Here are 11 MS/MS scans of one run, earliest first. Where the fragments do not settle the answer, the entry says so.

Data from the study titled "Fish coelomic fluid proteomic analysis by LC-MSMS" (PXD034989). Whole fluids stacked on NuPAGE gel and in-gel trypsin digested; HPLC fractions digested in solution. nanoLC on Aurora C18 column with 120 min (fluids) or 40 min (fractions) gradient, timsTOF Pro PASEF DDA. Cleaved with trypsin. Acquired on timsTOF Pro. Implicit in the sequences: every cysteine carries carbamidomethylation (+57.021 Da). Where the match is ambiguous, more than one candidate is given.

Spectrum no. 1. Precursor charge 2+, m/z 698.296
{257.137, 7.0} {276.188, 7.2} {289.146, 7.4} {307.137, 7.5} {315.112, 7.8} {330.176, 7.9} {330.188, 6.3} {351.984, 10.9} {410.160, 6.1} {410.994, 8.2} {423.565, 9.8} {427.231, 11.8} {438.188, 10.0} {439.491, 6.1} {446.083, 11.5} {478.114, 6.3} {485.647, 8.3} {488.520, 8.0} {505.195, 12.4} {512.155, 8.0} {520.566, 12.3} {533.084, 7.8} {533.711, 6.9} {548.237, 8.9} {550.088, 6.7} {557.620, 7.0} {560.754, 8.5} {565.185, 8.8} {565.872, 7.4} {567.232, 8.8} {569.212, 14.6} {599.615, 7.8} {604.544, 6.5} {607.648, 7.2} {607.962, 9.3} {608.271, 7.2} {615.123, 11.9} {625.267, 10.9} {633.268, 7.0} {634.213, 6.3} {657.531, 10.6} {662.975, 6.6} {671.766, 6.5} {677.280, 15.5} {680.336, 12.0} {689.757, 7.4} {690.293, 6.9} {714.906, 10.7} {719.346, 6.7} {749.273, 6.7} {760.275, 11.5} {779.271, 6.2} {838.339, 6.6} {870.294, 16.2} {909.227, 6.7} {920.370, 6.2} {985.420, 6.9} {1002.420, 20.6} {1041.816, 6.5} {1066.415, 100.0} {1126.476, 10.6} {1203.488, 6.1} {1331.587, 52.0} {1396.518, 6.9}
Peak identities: 1066.415 is y9; 1002.420 is y9-CH4SO; 870.294 is y7; 680.336 is b8-H2O; 427.231 is b5; 330.176 is b4; 533.711 is y9++; 749.273 is y6-CH4SO
Matches:
1) GSGKPVGDEDM[+15.9949]CK	high
Chemical formula: C54H90N16O23S2

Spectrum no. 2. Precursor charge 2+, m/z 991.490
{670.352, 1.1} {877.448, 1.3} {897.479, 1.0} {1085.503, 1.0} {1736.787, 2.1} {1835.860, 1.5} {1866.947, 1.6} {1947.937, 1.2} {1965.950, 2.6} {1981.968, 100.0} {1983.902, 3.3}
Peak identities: 1981.968 is parent; 1736.787 is b15; 1866.947 is y16; 1835.860 is b16; 670.352 is y6; 897.479 is y8; 1085.503 is b9
Matches:
1) DNSQNYIHINIHSAEVK	high
Chemical formula: C85H132N26O29

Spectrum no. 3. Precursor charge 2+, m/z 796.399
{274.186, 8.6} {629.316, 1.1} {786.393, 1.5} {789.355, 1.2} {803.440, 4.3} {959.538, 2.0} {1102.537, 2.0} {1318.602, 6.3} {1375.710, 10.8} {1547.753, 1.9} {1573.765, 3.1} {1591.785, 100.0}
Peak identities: 1591.785 is parent; 1375.710 is y11; 274.186 is y2; 1318.602 is b11; 803.440 is y7; 959.538 is y8; 789.355 is b6; 629.316 is y10-NH3++
Matches:
1) TDTWERPFVADVR	high
Chemical formula: C71H106N20O22

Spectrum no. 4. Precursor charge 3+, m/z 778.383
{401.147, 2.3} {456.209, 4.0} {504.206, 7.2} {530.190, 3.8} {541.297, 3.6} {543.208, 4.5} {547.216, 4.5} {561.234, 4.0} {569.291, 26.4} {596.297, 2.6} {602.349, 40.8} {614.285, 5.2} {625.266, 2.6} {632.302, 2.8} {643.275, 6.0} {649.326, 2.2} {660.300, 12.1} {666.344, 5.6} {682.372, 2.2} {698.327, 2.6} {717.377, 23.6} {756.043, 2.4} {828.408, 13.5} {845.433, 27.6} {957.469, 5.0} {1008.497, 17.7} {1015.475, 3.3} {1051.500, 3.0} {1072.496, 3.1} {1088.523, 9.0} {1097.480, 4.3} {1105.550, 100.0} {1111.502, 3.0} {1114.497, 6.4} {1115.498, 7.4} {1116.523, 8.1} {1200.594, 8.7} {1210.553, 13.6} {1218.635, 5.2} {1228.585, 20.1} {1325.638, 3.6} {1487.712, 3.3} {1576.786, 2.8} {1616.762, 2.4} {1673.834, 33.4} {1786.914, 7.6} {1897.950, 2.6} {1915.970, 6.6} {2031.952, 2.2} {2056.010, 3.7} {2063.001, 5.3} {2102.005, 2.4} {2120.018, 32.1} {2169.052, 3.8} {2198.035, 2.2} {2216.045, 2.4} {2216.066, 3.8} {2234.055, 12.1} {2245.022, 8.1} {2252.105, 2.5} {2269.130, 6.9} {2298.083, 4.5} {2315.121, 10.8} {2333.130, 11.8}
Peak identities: 1105.550 is y10; 602.349 is y6; 1673.834 is y15; 2120.018 is y19; 845.433 is y8; 569.291 is int. PKDDL; 717.377 is y7; 1228.585 is b11; 1008.497 is y9; 828.408 is y8-NH3; 660.300 is b6; 2234.055 is y20; 2333.130 is parent; 1088.523 is y10-NH3; 1200.594 is a11; 1786.914 is y16; 1115.498 is b10; 504.206 is int. PYQD; 1915.970 is y17; 643.275 is b6-NH3; 666.344 is int. PKDDLP; 2063.001 is y18; 1218.635 is y11; 547.216 is b5; 456.209 is int. PKDD; 530.190 is b5-NH3; 2056.010 is y19-CH4SO; 1325.638 is b12; 1051.500 is y19-H2O++; 1576.786 is y14; 632.302 is a6; 1897.950 is y17-H2O; 2216.045 is y20-H2O; 1616.762 is b14; 2102.005 is y19-H2O; 401.147 is b4-NH3
Matches:
1) VNGM[+15.9949]EIPKDDLPYQDPSASIK	very high
Chemical formula: C101H161N25O36S

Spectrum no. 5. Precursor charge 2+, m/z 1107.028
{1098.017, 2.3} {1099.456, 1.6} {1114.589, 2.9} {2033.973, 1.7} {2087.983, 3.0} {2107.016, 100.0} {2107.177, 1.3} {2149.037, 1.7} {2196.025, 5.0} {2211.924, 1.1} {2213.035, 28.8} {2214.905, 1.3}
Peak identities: 2213.035 is parent; 1114.589 is y10; 1098.017 is parent-H2O++; 1099.456 is b9
Matches:
1) FTM[+15.9949]M[+15.9949]NNLNTPPNSVVCLTK	low

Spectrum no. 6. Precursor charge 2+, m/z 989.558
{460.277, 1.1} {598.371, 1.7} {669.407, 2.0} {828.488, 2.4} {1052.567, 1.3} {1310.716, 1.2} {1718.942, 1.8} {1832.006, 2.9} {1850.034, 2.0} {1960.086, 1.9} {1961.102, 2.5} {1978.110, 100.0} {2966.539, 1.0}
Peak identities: 1978.110 is parent; 1832.006 is b18; 828.488 is y8; 1850.034 is y18; 669.407 is b6; 1718.942 is b17; 598.371 is b5; 1052.567 is y10; 460.277 is y4
Matches:
1) KWALVAGSLSHPASLEALK	high
Chemical formula: C91H148N24O25

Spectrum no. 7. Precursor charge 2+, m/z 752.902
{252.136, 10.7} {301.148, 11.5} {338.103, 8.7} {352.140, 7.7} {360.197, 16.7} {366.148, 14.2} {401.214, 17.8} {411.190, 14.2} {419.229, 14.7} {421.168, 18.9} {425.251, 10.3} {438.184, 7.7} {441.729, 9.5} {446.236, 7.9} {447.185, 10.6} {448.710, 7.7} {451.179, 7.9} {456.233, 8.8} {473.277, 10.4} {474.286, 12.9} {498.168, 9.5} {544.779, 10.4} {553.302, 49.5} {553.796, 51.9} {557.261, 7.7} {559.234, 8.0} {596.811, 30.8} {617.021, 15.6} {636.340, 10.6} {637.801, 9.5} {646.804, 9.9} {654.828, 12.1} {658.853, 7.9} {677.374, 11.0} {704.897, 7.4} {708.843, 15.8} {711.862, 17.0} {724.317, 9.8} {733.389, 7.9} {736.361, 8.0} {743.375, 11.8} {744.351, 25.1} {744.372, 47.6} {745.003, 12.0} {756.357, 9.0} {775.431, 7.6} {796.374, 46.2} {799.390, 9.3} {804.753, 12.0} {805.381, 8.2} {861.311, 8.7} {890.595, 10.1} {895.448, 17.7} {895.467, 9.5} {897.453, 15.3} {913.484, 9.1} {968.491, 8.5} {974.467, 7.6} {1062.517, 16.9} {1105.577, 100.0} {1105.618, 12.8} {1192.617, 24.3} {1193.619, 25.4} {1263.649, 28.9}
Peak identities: 1105.577 is y9; 553.302 is y9++; 796.374 is y6; 596.811 is y10++; 1263.649 is y11; 1193.619 is y10 13C; 1192.617 is y10; 895.448 is y7; 360.197 is y3; 636.340 is y5; 473.277 is y4; 544.779 is y9-NH3++; 658.853 is y12-H2O++
Matches:
1) AVAASPIVCYLANR	very high
Chemical formula: C66H109N19O19S

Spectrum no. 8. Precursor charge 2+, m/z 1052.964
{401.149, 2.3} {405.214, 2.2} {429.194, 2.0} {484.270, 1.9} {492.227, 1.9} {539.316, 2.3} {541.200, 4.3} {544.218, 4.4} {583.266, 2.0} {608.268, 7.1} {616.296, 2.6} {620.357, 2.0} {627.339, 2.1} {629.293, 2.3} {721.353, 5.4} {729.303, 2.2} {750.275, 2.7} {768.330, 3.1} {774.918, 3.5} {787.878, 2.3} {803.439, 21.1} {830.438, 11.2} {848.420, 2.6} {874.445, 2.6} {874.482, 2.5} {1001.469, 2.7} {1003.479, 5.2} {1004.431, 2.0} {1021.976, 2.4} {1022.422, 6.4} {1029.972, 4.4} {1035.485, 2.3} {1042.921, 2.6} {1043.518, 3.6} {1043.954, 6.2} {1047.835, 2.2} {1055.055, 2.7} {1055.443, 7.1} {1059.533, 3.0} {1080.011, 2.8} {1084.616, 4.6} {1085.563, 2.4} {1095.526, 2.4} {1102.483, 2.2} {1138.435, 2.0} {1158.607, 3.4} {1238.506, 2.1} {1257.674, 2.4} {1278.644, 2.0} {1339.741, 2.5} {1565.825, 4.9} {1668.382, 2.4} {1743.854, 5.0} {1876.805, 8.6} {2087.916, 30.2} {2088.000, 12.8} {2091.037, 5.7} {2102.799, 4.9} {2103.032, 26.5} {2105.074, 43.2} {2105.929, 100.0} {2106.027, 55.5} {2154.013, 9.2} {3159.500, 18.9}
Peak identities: 1876.805 is y17; 608.268 is y6; 1043.954 is parent-H2O++; 721.353 is y7; 544.218 is b5; 729.303 is b7; 429.194 is b4
Matches:
1) VEAEDGQYDVMFIGTDMGK	high
Chemical formula: C90H137N21O33S2

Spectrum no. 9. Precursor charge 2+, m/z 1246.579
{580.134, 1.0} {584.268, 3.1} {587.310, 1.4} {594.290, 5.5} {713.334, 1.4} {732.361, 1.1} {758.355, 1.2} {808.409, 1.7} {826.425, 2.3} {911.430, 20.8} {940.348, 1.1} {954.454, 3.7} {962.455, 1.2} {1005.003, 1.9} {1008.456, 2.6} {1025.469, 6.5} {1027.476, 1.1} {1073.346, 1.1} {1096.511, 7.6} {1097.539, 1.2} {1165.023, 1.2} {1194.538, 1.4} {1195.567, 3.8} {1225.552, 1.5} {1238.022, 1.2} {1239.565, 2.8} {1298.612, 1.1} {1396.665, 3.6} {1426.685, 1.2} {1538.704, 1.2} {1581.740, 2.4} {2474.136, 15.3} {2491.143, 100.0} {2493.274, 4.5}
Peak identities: 911.430 is y8; 1096.511 is y10; 1025.469 is y9; 594.290 is y5; 1195.567 is y11; 954.454 is b8; 1396.665 is b12; 584.268 is b5; 1008.456 is y9-NH3; 1581.740 is b14; 1538.704 is y14
Matches:
1) GTYYVQLEDDIVANPGYSQTMK	high
Chemical formula: C110H166N26O38S

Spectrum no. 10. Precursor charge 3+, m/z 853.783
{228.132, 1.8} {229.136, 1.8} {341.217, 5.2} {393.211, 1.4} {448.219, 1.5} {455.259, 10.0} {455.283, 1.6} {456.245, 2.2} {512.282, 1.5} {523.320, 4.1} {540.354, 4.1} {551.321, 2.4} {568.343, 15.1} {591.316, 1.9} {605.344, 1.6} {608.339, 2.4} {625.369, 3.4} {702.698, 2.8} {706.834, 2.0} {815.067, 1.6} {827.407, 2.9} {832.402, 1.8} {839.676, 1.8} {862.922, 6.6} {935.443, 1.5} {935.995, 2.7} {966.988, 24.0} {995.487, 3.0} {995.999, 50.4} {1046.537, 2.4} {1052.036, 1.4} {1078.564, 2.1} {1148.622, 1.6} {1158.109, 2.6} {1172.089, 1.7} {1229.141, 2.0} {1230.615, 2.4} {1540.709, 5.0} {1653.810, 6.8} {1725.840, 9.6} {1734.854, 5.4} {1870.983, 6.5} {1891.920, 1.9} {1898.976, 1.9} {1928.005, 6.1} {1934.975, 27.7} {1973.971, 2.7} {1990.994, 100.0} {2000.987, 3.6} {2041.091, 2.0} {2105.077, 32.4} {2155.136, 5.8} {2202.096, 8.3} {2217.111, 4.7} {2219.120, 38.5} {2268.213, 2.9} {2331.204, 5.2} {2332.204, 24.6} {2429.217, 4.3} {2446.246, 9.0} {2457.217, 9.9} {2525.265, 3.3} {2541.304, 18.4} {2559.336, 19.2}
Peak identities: 2219.120 is y19; 2105.077 is y18; 1934.975 is y16; 2332.204 is y20; 2559.336 is parent; 568.343 is b5; 455.259 is b4; 2446.246 is y21; 2202.096 is y19-NH3; 1653.810 is y13; 862.922 is y14++; 1870.983 is y16-CH4SO; 1928.005 is y17-CH4SO; 2155.136 is y19-CH4SO; 341.217 is b3; 1540.709 is y12; 2429.217 is y21-NH3; 523.320 is int. PLAIQ; 625.369 is b6; 2268.213 is y20-CH4SO; 827.407 is y13++; 1973.971 is y17-H2O; 551.321 is b5-NH3; 1046.537 is y8; 608.339 is b6-NH3; 2041.091 is y18-CH4SO; 706.834 is y11++; 832.402 is y6; 228.132 is b2
Matches:
1) INLNLGPLAIQNHDLTYM[+15.9949]FLSR	very high
Chemical formula: C115H183N31O33S

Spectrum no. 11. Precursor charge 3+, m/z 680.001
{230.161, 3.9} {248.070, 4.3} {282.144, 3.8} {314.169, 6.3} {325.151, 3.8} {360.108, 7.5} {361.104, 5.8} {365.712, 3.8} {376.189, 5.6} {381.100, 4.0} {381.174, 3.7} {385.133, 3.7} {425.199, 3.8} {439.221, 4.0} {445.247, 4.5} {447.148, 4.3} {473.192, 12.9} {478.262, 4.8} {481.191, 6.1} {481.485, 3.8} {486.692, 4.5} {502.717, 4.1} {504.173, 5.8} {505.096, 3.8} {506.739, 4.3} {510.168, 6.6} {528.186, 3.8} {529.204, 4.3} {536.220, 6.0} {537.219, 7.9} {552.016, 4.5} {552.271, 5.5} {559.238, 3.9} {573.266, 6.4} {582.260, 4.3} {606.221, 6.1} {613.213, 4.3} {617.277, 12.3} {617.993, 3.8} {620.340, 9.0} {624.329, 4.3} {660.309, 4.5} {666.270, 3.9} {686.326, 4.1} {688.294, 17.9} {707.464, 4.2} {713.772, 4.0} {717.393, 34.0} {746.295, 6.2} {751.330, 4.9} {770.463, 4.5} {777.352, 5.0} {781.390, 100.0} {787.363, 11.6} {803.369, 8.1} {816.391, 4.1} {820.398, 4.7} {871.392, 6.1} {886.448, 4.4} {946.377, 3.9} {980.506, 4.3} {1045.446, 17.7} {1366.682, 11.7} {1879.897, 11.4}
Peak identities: 781.390 is y7; 717.393 is y7-CH4SO; 688.294 is b6; 1045.446 is b9; 787.363 is b7; 620.340 is y6-CH4SO; 573.266 is b5; 314.169 is b3; 504.173 is int. CDVE
Matches:
1) AELVCDVEELVPGFM[+15.9949]SVK	high
Chemical formula: C89H144N20O30S2